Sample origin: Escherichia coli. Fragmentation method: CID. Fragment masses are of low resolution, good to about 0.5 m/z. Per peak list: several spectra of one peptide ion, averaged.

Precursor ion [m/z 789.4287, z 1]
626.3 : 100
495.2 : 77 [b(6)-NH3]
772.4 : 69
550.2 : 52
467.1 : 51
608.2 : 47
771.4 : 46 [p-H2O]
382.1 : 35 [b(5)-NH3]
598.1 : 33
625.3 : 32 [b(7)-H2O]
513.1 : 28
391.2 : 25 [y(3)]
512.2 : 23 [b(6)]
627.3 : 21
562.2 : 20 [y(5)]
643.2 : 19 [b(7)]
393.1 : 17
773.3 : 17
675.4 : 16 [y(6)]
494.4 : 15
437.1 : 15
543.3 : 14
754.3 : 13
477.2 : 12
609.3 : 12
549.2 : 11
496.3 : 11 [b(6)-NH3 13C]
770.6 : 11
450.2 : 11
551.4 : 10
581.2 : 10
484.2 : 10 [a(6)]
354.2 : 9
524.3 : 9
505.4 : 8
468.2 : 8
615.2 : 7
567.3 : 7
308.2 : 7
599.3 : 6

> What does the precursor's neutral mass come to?
First m/z − 1.00728, then × 1: 788.421 Da.

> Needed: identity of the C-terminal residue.
K, lysine.

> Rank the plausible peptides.
  GGLGNLMK | 99%

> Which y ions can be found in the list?
y3, y5 and y6.

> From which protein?
Nucleoid-associated protein YbaB (ybaB, P0A8B5), residues 5 to 12.